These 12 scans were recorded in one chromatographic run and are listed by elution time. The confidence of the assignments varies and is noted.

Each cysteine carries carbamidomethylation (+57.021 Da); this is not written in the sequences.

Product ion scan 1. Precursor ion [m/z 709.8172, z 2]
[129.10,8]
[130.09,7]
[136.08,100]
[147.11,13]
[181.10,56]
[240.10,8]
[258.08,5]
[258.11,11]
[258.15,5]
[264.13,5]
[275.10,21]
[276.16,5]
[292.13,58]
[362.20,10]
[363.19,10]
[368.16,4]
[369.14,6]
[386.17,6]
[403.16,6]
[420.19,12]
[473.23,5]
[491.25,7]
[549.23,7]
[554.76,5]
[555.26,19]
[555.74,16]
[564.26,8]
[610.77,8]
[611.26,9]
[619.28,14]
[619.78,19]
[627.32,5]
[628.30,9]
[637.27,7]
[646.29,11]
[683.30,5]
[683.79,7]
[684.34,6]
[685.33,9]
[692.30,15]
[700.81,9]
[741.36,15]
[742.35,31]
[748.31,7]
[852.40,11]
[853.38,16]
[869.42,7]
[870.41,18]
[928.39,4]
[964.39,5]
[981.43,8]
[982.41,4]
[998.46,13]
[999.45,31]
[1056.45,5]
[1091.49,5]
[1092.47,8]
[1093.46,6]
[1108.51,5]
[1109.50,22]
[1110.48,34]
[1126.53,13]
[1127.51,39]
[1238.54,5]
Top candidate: YQQEQGGHQSQ(+0.98)K
Assignment confidence: 98%
Also possible: none
Fragment ions: {"imm(Y)": 136.08, "b2": 292.13, "y10": 1127.51, "y10-NH3": 1110.48, "y7": 742.35, "y9": 999.45, "y10-H2O": 1109.50, "b2-NH3": 275.10, "y11-NH3^2+": 619.78, "y10-H2O^2+": 555.26, "y8": 870.41, "y8-NH3": 853.38, "y10-NH3^2+": 555.74, "y11-H2O^2+": 619.28, "y1": 147.11, "b3": 420.19, "internal QE": 258.11, "y8-H2O": 852.40, "y3": 363.19, "precursor-H2O^2+": 700.81, "y5": 628.30, "y6": 685.33, "y1-H2O": 129.10, "y9-H2O": 981.43, "internal QE-H2O": 240.10, "y10^2+": 564.26, "b4": 549.23, "y4": 491.25, "y1-NH3": 130.09, "internal QQE": 386.17, "b3-NH3": 403.16, "b9": 1056.45, "a2": 264.13, "y2-H2O": 258.15, "y2": 276.16, "y4-H2O": 473.23, "y11-NH3": 1238.54, "b8": 928.39, "internal QQE-H2O": 368.16, "y9-NH3": 982.41}

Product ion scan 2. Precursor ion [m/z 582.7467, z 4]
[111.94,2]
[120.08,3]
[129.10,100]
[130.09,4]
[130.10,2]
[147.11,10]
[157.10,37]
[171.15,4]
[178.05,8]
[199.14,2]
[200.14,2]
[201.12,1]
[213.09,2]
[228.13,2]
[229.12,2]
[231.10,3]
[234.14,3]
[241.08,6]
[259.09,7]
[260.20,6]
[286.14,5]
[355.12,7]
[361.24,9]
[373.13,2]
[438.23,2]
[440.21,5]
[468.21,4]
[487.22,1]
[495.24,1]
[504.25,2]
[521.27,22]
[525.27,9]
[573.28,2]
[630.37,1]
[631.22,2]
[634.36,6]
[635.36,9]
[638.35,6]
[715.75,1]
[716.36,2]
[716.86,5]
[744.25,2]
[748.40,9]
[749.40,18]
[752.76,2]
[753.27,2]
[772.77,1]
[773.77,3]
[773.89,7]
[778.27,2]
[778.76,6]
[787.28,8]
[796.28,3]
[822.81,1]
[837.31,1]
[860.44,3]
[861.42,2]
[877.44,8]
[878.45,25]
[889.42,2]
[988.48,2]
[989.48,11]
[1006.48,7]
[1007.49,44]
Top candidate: QGQHQQEEEEEGGSVLSGFSK plus a calcium ion in place of two protons (+37.947 Da), site not determined
Assignment confidence: 40%
Also possible: none
Fragment ions: {"y1-H2O": 129.10, "y1": 147.11, "y5": 525.27, "b14-H2O^2+": 787.28, "y6": 638.35, "y1-NH3": 130.09, "imm(F)": 120.08, "y2": 234.14, "b14^2+": 796.28, "b13-NH3^2+": 744.25, "y4": 438.23, "b13^2+ isotope": 753.27, "b10^2+": 631.22, "b13^2+": 752.76, "b12-NH3^2+": 715.75}

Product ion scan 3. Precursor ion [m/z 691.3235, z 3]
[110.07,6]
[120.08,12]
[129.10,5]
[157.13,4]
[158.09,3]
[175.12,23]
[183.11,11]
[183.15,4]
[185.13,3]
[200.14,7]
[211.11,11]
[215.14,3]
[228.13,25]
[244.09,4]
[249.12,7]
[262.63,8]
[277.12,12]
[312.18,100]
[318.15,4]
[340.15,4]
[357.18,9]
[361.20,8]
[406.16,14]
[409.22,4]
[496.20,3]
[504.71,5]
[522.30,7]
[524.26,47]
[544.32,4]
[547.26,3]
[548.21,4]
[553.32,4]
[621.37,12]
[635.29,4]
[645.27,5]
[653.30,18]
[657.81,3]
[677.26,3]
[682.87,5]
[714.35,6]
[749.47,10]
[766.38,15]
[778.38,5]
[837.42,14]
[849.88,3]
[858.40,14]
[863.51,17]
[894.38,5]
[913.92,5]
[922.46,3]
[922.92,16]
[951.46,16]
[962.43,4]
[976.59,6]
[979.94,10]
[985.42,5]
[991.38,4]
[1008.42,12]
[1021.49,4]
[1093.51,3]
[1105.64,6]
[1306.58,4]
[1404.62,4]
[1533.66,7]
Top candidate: unidentified

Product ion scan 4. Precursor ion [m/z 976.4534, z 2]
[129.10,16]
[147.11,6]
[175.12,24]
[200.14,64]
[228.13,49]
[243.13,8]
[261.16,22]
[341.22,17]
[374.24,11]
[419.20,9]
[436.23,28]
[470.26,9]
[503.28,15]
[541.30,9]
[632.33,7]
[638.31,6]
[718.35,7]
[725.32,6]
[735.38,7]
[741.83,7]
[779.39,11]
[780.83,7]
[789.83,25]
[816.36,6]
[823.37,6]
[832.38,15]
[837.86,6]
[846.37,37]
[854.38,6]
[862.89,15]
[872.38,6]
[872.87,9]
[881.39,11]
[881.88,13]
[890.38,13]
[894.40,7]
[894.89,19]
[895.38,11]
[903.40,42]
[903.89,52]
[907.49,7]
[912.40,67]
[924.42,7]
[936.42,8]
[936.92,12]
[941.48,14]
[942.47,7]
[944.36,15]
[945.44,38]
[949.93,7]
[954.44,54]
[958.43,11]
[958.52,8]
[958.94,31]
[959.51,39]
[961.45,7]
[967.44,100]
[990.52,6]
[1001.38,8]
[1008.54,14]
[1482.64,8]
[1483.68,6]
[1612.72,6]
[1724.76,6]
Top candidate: NILEASYDTKFEEINK, carrying a potassium ion in place of a proton (+37.956 Da) at an undetermined site
Assignment confidence: 90%
Also possible: none
Fragment ions: {"precursor-H2O^2+": 967.44, "a2": 200.14, "b15^2+ isotope": 903.89, "b2": 228.13, "b15^2+": 903.40, "b14^2+": 846.37, "b13^2+": 789.83, "y2": 261.16, "b15-NH3^2+": 894.89, "b3": 341.22, "y1-H2O": 129.10, "b8": 944.36, "y14^2+": 862.89, "y4": 503.28, "y8": 1008.54, "y3": 374.24, "y6": 779.39, "b4": 470.26, "b5": 541.30, "y12": 1482.64, "internal LE": 243.13, "y7": 907.49, "y12^2+": 741.83, "y5": 632.33, "b15-H2O^2+": 894.40, "b13-H2O^2+": 780.83, "y1": 147.11, "y14-NH3^2+": 854.38, "y14": 1724.76, "b14-NH3^2+": 837.86, "y8-H2O": 990.52, "b12^2+": 725.32}

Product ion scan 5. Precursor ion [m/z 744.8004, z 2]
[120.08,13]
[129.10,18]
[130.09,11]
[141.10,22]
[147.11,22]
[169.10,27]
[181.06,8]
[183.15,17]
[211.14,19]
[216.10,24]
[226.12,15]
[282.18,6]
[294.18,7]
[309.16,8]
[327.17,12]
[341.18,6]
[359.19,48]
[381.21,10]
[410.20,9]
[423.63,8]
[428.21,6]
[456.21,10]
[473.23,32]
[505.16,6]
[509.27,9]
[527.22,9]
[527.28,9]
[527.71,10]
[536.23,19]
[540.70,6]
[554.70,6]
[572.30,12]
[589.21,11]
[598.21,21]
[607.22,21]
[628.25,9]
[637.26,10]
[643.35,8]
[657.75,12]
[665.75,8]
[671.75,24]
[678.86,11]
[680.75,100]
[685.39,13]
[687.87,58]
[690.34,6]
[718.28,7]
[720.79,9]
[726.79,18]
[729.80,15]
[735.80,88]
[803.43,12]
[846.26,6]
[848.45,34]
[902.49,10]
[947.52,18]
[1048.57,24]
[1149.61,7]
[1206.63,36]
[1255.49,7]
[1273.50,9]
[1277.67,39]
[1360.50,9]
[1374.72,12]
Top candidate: SQSDNFEYVSFK with a calcium ion in place of two protons (+37.947 Da); the site is not settled
Assignment confidence: 40%
Also possible: none
Fragment ions: {"precursor-H2O^2+": 735.80, "b2": 216.10, "y1": 147.11, "y1-H2O": 129.10, "imm(F)": 120.08, "y1-NH3": 130.09, "y3": 381.21, "y10^2+": 637.26, "y10": 1273.50, "y10-H2O^2+": 628.25, "y5": 643.35, "y10-H2O": 1255.49, "y2": 294.18, "b7": 846.26}

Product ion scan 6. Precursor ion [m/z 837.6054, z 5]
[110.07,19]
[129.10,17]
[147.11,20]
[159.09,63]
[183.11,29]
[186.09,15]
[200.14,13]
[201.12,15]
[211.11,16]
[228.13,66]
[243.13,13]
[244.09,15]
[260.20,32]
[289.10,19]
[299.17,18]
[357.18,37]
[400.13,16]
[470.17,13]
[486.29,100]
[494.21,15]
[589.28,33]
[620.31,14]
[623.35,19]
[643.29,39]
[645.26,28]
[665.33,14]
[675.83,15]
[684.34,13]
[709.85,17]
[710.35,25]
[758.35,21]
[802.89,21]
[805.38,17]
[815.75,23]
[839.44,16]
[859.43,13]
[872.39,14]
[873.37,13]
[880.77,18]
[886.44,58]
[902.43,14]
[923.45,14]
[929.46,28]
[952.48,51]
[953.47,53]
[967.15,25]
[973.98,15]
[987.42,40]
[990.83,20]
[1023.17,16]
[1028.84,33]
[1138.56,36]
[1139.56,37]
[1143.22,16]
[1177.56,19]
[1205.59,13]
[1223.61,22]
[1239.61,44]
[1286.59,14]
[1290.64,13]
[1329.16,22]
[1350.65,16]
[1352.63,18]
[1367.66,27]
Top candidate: LNECQLNN(+0.98)LNALEPDHRVESEGGLIQTWNSQHPELK
Assignment confidence: 70%
Also possible: LNECQLN(+0.98)NLNALEPDHRVESEGGLIQTWNSQHPELK (30%)
Too few site-determining ions to place the modification firmly.
Fragment ions, taking the likeliest candidate: {"y4": 486.29, "b2": 228.13, "imm(W)": 159.09, "y23^3+": 886.44, "y17-H2O^2+": 953.47, "y8": 952.48, "y10": 1239.61, "b8": 987.42, "b3": 357.18, "y9 isotope": 1139.56, "y9": 1138.56, "y27^3+": 1028.84, "y2": 260.20, "y24^3+": 929.46, "b5": 645.26, "y11": 1367.66, "y25^3+": 967.15, "y21^3+": 815.75, "y23^2+": 1329.16, "b6": 758.35, "y1": 147.11, "y26^3+": 990.83, "imm(H)": 110.07, "y5": 623.35, "internal CQ": 289.10, "internal LNA": 299.17, "b24^2+": 1352.63, "y1-H2O": 129.10, "y11-NH3": 1350.65, "b2-NH3": 211.11, "internal NA": 186.09, "internal NE": 244.09, "y11-NH3^2+": 675.83, "y10^2+": 620.31, "b7": 872.39, "internal LE": 243.13, "y11^2+": 684.34, "a2": 200.14}

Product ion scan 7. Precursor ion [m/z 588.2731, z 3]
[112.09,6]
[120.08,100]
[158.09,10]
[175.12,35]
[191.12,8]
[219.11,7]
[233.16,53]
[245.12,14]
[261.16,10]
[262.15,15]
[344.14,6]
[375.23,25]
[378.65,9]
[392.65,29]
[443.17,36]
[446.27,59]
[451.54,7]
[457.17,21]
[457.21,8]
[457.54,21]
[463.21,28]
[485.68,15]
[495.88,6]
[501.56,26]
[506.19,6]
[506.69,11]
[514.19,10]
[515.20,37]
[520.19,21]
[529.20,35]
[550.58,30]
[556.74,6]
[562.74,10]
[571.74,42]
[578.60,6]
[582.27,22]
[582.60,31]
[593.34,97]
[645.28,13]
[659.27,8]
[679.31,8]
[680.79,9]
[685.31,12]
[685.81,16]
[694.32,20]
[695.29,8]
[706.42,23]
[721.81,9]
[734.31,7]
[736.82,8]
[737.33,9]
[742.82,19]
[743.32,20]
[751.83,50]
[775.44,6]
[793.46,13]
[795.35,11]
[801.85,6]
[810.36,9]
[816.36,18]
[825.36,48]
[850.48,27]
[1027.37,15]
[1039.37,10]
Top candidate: LFDQQNEGSIFAISR, carrying a calcium ion in place of two protons (+37.947 Da) at an undetermined site
Assignment confidence: 90%
Also possible: none
Fragment ions: {"imm(F)": 120.08, "y5": 593.34, "y4": 446.27, "a2": 233.16, "y13^2+": 751.83, "y14^2+": 825.36, "y1": 175.12, "precursor-NH3^3+": 582.60, "y14^3+": 550.58, "y12^3+": 463.21, "y8": 850.48, "y13^3+": 501.56, "y3": 375.23, "y6": 706.42, "precursor-H2O^3+": 582.27, "y12^2+": 694.32, "y13-NH3^2+": 743.32, "y13-H2O^2+": 742.82, "y14-H2O^2+": 816.36, "y12-NH3^2+": 685.81, "y2": 262.15, "y2-NH3": 245.12, "y7": 793.46, "y12-H2O^2+": 685.31, "b9-H2O": 1039.37, "b2": 261.16, "y1-NH3": 158.09, "internal FA-CO": 191.12, "internal FA": 219.11, "y7-H2O": 775.44, "imm(R-NH3)": 112.09}

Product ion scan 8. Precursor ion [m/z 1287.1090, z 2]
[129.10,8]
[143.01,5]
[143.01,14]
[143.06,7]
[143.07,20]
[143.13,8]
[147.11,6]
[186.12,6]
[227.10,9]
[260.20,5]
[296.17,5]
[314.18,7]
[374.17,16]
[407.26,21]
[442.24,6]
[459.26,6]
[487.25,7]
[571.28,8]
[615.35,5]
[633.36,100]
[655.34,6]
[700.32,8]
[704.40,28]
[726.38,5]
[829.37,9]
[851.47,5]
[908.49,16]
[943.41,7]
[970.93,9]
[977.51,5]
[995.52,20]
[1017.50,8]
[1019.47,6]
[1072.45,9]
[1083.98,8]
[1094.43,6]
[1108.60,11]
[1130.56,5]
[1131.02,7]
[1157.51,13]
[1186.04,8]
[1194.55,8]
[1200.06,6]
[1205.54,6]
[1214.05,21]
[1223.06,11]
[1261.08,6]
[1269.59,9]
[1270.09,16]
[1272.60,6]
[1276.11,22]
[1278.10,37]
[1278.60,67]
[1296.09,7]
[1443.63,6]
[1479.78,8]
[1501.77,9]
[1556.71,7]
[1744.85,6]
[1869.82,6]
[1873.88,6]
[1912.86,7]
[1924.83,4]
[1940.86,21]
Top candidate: GKQQEEENEGSNILSGFAPEFLK plus a sodium ion in place of a proton (+21.982 Da), site not determined
Assignment confidence: 90%
Also possible: none
Fragment ions: {"y5": 633.36, "precursor-NH3^2+": 1278.60, "precursor-H2O^2+": 1278.10, "y6": 704.40, "y3": 407.26, "b18": 1940.86, "b22^2+": 1214.05, "y9": 995.52, "y8": 908.49, "internal PEF": 374.17, "b21^2+": 1157.51, "y10": 1108.60, "internal PE": 227.10, "b7": 829.37, "b18^2+": 970.93, "y21^2+": 1194.55, "b20^2+": 1083.98, "y1-H2O": 129.10, "y21-NH3^2+": 1186.04, "b5": 571.28, "y14": 1479.78, "b6": 700.32, "internal PEFL": 487.25, "b3": 314.18, "a18": 1912.86, "b8": 943.41, "y1": 147.11, "b2": 186.12, "y16": 1744.85, "b17": 1869.82, "b9": 1094.43, "b22-NH3^2+": 1205.54, "y17": 1873.88, "b4": 442.24, "y9-H2O": 977.51, "y5-H2O": 615.35, "y7": 851.47, "b3-H2O": 296.17, "y2": 260.20}

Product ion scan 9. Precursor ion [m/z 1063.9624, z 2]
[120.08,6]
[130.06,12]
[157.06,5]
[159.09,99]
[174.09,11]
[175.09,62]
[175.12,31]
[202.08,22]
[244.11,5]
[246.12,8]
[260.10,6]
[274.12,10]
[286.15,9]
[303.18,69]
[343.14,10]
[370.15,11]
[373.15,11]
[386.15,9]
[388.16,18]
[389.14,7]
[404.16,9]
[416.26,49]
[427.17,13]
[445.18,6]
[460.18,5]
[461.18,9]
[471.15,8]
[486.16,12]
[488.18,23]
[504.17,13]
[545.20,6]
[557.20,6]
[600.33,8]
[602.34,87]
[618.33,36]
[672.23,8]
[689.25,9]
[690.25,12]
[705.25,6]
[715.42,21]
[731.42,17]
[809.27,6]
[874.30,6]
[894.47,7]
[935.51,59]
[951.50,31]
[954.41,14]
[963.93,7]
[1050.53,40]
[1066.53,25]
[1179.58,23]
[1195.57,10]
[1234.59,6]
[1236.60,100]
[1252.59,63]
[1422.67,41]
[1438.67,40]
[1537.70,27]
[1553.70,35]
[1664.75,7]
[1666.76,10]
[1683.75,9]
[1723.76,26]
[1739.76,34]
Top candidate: NSWGEDW(+15.99)GEDGYIWIQR
Assignment confidence: 60%
Also possible: NSWGEDWGEDGYIW(+15.99)IQR (10%)
Too few site-determining ions to place the modification firmly.
Fragment ions, taking the likeliest candidate: {"y10": 1236.60, "imm(W)": 159.09, "y4": 602.34, "y2": 303.18, "y7": 935.51, "y3": 416.26, "y11": 1438.67, "y8": 1050.53, "y12": 1553.70, "y14": 1739.76, "y1": 175.12, "y9": 1179.58, "internal WGED": 488.18, "b2": 202.08, "y5": 715.42, "b3": 388.16, "y15-H2O^2+": 954.41, "internal GEDW(+15.99)": 504.17, "b4-H2O": 427.17, "a2": 174.09, "b3-H2O": 370.15, "internal WGE": 373.15, "internal SW": 274.12, "b6": 689.25, "y2-NH3": 286.15, "b6-NH3": 672.23, "internal SW-CO": 246.12, "internal W(+15.99)GE": 389.14, "b4": 445.18, "b7-NH3": 874.30, "b5-NH3": 557.20, "internal W(+15.99)G": 260.10, "internal WG": 244.11, "internal SWGE": 460.18}

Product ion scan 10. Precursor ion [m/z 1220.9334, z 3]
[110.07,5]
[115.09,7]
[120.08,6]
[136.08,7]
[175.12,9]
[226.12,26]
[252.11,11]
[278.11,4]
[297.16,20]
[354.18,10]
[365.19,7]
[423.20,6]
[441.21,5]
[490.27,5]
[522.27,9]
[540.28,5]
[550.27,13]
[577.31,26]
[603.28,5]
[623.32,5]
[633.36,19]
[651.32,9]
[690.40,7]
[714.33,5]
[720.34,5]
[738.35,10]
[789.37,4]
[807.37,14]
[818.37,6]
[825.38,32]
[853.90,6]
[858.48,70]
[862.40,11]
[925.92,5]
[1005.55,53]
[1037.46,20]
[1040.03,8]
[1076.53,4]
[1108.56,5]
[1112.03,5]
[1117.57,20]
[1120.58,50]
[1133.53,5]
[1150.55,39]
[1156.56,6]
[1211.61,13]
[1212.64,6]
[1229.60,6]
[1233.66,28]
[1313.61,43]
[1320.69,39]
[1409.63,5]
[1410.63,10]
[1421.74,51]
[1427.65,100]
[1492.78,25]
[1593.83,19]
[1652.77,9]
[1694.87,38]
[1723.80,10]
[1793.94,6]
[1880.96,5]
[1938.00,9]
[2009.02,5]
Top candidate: HNIGQTSSPDIYNPQAGSVTTATSLDFPALSW(+15.99)LR
Assignment confidence: 75%
Also possible: none
Fragment ions: {"b13": 1427.65, "y7": 858.48, "y8": 1005.55, "y12": 1421.74, "y9": 1120.58, "b12": 1313.61, "b11": 1150.55, "y11": 1320.69, "y15": 1694.87, "b8": 825.38, "y10": 1233.66, "y4": 577.31, "internal PQ": 226.12, "y13": 1492.78, "internal PQA": 297.16, "b10": 1037.46, "y21^2+": 1117.57, "y14": 1593.83, "b8-H2O": 807.37, "b5": 550.27, "b16^2+": 862.40, "b2": 252.11, "b7": 738.35, "internal PQAG": 354.18, "b16": 1723.80, "b13-NH3": 1410.63, "y18": 1938.00, "y1": 175.12, "b6": 651.32, "b15": 1652.77, "imm(Y)": 136.08, "b3": 365.19, "y5": 690.40, "b15-NH3^2+": 818.37, "imm(F)": 120.08, "y16": 1793.94, "b16-NH3^2+": 853.90, "internal PQAGS": 441.21, "b7-H2O": 720.34, "imm(H)": 110.07, "y21-H2O^2+": 1108.56, "y19": 2009.02, "y3": 490.27, "internal PDIYN": 603.28, "b13-H2O": 1409.63, "b18-NH3^2+": 925.92, "b13^2+": 714.33, "internal PQAGSV": 540.28, "y17": 1880.96, "b11-NH3": 1133.53, "internal YN": 278.11}

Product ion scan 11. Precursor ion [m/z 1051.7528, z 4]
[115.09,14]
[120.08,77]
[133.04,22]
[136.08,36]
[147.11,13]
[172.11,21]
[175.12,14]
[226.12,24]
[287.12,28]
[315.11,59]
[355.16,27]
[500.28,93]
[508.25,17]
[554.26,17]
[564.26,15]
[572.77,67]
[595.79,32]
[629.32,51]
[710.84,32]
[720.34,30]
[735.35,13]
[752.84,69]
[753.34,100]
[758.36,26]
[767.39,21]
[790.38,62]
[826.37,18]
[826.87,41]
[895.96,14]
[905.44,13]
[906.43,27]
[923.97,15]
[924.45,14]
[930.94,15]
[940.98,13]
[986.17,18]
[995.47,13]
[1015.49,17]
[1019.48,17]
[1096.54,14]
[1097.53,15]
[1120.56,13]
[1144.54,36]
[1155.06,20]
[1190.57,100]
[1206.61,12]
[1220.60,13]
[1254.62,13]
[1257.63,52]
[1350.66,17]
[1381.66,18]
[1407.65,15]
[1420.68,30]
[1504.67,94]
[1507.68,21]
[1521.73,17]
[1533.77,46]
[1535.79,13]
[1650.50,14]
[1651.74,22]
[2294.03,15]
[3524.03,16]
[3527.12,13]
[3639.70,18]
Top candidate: RPSYTNAPQEIYIQ(+0.98)QGSGIFGMIFPGCPSTFEEPQQK
Assignment confidence: 35%
Also possible: RPSYTNAPQEIYIQQGSGIFGMIFPGCPSTFEEPQQK with an M+1 precursor (35%); RPSYTNAPQEIYIQQ(+0.98)GSGIFGMIFPGCPSTFEEPQQK (25%)
Fragment ions, taking the likeliest candidate: {"y13^2+ isotope": 753.34, "y10": 1190.57, "y13": 1504.67, "y4": 500.28, "imm(F)": 120.08, "y13^2+": 752.84, "b10^2+": 572.77, "b7": 790.38, "internal PGC": 315.11, "b11": 1257.63, "y5": 629.32, "b13": 1533.77, "imm(Y)": 136.08, "b10": 1144.54, "y10^2+": 595.79, "b12^2+": 710.84, "b12": 1420.68, "internal PQE": 355.16, "y6": 758.36, "internal PQ": 226.12, "imm(C(cam))": 133.04, "y14": 1651.74, "b13^2+": 767.39, "b21^2+": 1155.06, "y14^2+": 826.37, "b9": 1015.49, "b24^2+": 1350.66, "y27-H2O^2+": 1521.73, "b9^2+": 508.25, "b10-NH3^2+": 564.26, "b16^2+": 924.45, "y7": 905.44, "y1": 147.11}

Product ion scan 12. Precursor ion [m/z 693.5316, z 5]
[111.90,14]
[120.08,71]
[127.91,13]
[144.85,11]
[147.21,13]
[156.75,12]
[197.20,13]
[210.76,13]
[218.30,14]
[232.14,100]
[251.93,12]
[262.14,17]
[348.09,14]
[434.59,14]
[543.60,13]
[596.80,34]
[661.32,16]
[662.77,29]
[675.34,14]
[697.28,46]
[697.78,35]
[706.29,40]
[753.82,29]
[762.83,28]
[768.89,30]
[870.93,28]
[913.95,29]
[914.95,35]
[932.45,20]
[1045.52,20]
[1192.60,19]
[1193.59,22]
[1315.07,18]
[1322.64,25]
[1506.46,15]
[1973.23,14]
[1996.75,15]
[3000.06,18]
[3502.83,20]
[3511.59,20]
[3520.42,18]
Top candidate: GKHQQEEEN(+0.98)EGGSILSGFTLEFLEHAFSVDK
Assignment confidence: 50%
Also possible: GKHQ(+0.98)QEEENEGGSILSGFTLEFLEHAFSVDK (20%); GKHQQ(+0.98)EEENEGGSILSGFTLEFLEHAFSVDK (15%)
Too few site-determining ions to place the modification firmly.
Fragment ions, taking the likeliest candidate: {"imm(F)": 120.08, "b13-H2O^2+": 697.28, "b13^2+": 706.29, "b13-NH3^2+": 697.78, "y10^2+": 596.80, "b14-H2O^2+": 753.82, "b12^2+": 662.77, "y16^2+": 913.95, "b14^2+": 762.83, "y10 isotope": 1193.59, "y9": 1045.52, "y8": 932.45, "y10": 1192.60, "y2": 262.14, "y11^2+": 661.32}

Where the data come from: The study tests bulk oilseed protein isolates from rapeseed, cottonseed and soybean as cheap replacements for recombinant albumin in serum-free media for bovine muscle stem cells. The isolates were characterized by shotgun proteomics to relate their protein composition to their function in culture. Alkaline extraction (pH 12.5), acid precipitation (pH 4.5), resolubilization at pH 7.2, 3 kDa ultrafiltration; DTT/IAA, S-trap trypsin digestion; nanoLC C18 100-min gradient, Orbitrap Exploris 480 DDA. The sample: organism: Glycine max; material: soybean protein isolate; extract: alkaline extraction, acid precipitation, soluble at pH 7.2, ultrafiltration 3 kDa. Enzymatic digestion was performed using trypsin. Fragmentation by HCD; spectra measured on Orbitrap Exploris 480.